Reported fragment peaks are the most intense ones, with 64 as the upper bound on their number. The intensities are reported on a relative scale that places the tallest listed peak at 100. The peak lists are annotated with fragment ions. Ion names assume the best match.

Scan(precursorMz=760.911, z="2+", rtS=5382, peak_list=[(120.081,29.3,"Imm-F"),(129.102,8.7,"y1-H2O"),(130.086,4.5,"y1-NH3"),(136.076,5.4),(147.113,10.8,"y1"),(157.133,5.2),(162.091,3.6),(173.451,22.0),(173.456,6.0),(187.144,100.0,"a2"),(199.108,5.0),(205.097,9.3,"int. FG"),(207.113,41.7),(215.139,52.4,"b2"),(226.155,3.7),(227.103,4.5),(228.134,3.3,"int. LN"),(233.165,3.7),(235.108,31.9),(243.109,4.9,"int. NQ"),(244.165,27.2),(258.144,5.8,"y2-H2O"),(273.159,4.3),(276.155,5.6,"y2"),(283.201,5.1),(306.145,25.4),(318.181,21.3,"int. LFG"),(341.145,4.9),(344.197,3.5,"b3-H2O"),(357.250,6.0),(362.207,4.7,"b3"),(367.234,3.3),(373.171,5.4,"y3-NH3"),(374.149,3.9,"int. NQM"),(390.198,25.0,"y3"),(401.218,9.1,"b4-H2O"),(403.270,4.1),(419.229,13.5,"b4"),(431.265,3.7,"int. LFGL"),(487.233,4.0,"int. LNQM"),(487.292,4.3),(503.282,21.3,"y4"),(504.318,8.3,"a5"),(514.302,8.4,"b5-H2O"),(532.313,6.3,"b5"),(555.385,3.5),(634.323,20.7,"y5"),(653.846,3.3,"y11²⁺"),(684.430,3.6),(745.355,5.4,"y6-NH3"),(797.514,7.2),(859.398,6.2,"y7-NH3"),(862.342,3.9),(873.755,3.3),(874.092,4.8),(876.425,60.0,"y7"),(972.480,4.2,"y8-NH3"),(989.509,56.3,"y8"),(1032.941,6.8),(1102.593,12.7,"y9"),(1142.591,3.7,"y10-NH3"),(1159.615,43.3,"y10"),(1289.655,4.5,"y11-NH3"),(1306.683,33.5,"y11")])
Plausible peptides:
- TLFGLLNQMLNEK, 0.99
Modifications: none
Elemental formula: C68H113N17O20S
Theoretical neutral mass: 1519.8069 Da
Bond coverage: 10 of 12
From protein: Methyl-accepting chemotaxis protein (SMUL_1352, A0AA86ANC9)
Protein positions: 351-363
Measured neutral mass: 1519.807 Da

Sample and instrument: Species listed for the study: Sulfurospirillum multivorans and Sulfurospirillum cavolei NBRC 109482. Experimental condition: material: cells; extract: crude extract, short SDS gel cleanup. Digested with trypsin. The mass spectrometer used was Orbitrap Fusion, with HCD as the fragmentation method.